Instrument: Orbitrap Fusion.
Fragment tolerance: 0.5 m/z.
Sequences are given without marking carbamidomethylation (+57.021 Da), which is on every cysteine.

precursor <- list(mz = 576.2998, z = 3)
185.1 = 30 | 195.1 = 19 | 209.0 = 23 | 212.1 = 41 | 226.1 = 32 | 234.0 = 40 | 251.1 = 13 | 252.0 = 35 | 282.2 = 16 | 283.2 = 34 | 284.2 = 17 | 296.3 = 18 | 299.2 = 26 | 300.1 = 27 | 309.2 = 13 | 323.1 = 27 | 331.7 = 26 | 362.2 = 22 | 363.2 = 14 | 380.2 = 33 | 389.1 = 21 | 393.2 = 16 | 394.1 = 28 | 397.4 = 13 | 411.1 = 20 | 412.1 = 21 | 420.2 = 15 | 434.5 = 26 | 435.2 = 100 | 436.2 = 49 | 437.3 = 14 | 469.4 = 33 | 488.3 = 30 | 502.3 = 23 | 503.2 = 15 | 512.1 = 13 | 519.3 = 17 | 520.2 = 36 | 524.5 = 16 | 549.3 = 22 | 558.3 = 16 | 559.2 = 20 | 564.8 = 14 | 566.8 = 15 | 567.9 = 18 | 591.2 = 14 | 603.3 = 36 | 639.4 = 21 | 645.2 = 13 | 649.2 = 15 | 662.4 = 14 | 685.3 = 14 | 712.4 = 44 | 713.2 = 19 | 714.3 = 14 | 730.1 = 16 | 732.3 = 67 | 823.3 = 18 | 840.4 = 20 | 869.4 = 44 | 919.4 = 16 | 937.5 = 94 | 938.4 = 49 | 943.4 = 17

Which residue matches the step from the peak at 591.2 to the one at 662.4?
The difference is 71.2, which corresponds to alanine (A), residue mass 71.0.

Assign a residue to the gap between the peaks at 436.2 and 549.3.
That is a gap of 113.1, so it matches leucine or isoleucine (L/I) (residue mass 113.1).

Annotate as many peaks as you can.
299.2 y3
436.2 y4
549.3 y5
712.4 y6
840.4 y7
937.5 y8
469.4 y8 2+
252.0 b2
380.2 b3
591.2 b5
296.3 b5 2+
662.4 b6
331.7 b6 2+
362.2 b3-H2O
435.2 b8-H2O 2+
437.3 y4 isotope
713.2 y6 isotope
938.4 y8 isotope

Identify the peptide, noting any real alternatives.
DK(+8)QPNAQPQYLHGSK(+8) [99%]

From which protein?
Cytoplasmic FMR1-interacting protein 1 (CYFIP1, Q7L576), residues 878 to 892.

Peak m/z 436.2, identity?
The peak at m/z 436.2 is y4: the last 4 residues (HGSK), charge 1+.